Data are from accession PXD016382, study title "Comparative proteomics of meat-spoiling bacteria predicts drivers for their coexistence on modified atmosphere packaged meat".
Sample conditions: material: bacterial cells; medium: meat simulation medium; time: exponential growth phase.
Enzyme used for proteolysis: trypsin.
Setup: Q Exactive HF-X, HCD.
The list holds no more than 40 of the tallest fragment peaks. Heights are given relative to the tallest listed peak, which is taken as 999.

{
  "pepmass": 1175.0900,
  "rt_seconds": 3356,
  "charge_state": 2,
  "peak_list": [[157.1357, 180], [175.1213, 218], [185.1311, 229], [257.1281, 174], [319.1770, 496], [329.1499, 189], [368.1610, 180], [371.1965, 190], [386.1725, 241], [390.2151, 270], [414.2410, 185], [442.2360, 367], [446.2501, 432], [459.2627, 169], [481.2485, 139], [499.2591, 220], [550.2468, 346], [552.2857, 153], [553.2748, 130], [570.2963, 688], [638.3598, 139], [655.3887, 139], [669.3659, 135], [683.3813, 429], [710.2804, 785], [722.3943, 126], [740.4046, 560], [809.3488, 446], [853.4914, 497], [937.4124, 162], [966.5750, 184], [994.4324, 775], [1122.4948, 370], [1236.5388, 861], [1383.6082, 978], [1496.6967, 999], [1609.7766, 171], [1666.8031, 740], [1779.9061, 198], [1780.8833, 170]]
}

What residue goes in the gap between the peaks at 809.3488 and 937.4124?
The gap equals 128.0636 and corresponds to glutamine (Q), which has a residue mass of 128.0586.

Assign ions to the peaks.
175.1213 [y(1) +R]; 319.1770 [y(3) +GS]; 390.2151 [y(4) +A]; 550.2468 [y(5) +C(cam)]; 710.2804 [y(6) +C(cam)]; 809.3488 [y(7) +V]; 937.4124 [y(8) +Q]; 994.4324 [y(9) +G]; 1122.4948 [y(10) +Q]; 1236.5388 [y(11) +N]; 1383.6082 [y(12) +F]; 1496.6967 [y(13) +L]; 1609.7766 [y(14) +I]; 1666.8031 [y(15) +G]; 185.1311 [b(2) +AI]; 371.1965 [b(4) +EG]; 442.2360 [b(5) +A]; 570.2963 [b(6) +Q]; 683.3813 [b(7) +L]; 740.4046 [b(8) +G]; 853.4914 [b(9) +I]; 966.5750 [b(10) +L]; 552.2857 [b(6)-H2O]; 553.2748 [b(6)-NH3]; 722.3943 [b(8)-H2O]; 157.1357 [a(2)]; 414.2410 [a(5)]; 655.3887 [a(7)]; 257.1281 [int. GAQ]; 386.1725 [int. EGAQ]

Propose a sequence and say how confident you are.
AIEGAQLGILFNQGQVC(cam)C(cam)AGSR
Probability correct: 99%
Could also be: none found

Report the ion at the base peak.
Ion y(13) is the peak at m/z 1496.6967: the last 13 residues (LFNQGQVCCAGSR), charge 1+.